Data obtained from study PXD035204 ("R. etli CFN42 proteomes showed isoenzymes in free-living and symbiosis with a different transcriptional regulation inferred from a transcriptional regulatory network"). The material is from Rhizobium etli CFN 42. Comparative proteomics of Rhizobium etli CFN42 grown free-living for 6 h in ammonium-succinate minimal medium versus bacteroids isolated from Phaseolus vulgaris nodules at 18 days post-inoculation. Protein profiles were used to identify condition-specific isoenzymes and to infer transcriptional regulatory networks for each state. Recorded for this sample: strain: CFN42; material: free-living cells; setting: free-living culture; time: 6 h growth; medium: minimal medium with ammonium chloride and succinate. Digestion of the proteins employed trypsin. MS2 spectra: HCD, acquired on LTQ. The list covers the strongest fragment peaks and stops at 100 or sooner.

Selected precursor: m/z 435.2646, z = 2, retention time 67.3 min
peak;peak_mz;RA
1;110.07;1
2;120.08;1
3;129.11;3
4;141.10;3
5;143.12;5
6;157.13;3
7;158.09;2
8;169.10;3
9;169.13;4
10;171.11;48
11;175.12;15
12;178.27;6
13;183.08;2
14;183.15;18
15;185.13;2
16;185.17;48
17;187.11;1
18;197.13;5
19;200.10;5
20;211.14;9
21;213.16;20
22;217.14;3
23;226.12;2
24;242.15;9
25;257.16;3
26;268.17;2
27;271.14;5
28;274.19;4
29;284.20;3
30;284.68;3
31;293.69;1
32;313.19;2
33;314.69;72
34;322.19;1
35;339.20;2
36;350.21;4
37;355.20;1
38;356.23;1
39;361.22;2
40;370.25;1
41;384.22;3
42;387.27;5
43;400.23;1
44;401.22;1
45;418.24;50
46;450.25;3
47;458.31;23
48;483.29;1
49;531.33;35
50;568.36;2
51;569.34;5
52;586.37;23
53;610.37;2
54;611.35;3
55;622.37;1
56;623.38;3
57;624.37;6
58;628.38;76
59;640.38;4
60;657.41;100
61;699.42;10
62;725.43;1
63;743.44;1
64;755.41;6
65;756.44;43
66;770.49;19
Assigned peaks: 141.10 (AP-CO internal), 143.12 (a2), 158.09 (y1-NH3), 169.10 (AP internal), 171.11 (b2), 175.12 (y1), 183.15 (PL-CO internal), 187.11 (SV internal), 211.14 (PL internal), 226.12 (GAP internal), 242.15 (b3), 257.16 (y2-NH3), 268.17 (PLG internal), 274.19 (y2), 314.69 (y6²⁺), 339.20 (b4), 350.21 (y7²⁺), 355.20 (PLGS internal), 361.22 (y3), 400.23 (y4-H2O), 401.22 (y4-NH3), 418.24 (y4), 531.33 (y5), 610.37 (y6-H2O), 611.35 (y6-NH3), 628.38 (y6), 699.42 (y7), 756.44 (y8)
Likeliest peptide: LGAPLGSVR
Confidence: secure
Formula: C38H68N12O11
Calculated monoisotopic mass: 868.5131 Da
Cleavages seen: 8 of 8
Source protein: phosphoglucomutase (alpha-D-glucose-1,6-bisphosphate-dependent) (pgm, Q2K484)
Organism: Rhizobium etli
Precursor neutral mass: 868.515 Da